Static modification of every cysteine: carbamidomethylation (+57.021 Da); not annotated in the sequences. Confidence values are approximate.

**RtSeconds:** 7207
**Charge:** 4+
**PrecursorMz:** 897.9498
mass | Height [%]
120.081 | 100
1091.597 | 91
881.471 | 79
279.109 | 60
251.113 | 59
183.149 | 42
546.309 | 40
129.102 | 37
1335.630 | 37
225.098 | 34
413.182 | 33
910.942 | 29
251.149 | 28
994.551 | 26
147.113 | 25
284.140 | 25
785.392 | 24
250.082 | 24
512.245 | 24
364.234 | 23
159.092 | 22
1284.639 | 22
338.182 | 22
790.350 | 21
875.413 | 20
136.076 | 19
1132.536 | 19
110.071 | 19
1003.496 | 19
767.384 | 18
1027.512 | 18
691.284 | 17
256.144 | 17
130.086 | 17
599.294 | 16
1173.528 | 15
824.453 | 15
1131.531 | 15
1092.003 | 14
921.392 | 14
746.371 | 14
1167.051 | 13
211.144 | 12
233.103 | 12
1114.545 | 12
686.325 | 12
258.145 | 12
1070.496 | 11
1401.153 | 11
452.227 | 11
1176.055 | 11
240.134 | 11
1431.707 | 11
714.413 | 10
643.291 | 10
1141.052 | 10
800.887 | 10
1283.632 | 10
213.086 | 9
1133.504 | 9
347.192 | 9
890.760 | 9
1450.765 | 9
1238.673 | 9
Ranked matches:
1) SHLNFSVLESPALHCQPSTSSAFPIGSSGFSLVK: 90%
Elemental formula: C160H246N42O50S
Calculated mass: 3587.7719 Da
Error: -0.5 ppm
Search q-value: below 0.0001
Observed mass: 3587.770 Da
Peak labels:
* 110.071 = immonium H
* 120.081 = immonium F
* 129.102 = y1-H2O
* 130.086 = y1-NH3
* 147.113 = y1
* 183.149 = internal PI-CO
* 211.144 = internal PI
* 225.098 = b2
* 240.134 = internal IGS-H2O
* 251.149 = internal HL
* 258.145 = internal IGS
* 338.182 = b3
* 452.227 = b4
* 546.309 = y11²⁺
* 599.294 = b5
* 686.325 = b6
* 767.384 = b7-H2O
* 785.392 = b7
* 824.453 = y8
* 881.471 = y9
* 910.942 = b16²⁺
* 994.551 = y10
* 1027.512 = b9
* 1091.597 = y11
* 1114.545 = b10
* 1131.531 = b21-H2O²⁺
* 1167.051 = b22-H2O²⁺
* 1176.055 = b22²⁺
* 1238.673 = y12

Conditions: The sample originates from Mus musculus. Proteins were cut into peptides with trypsin. These are HCD spectra acquired on Orbitrap Exploris 480.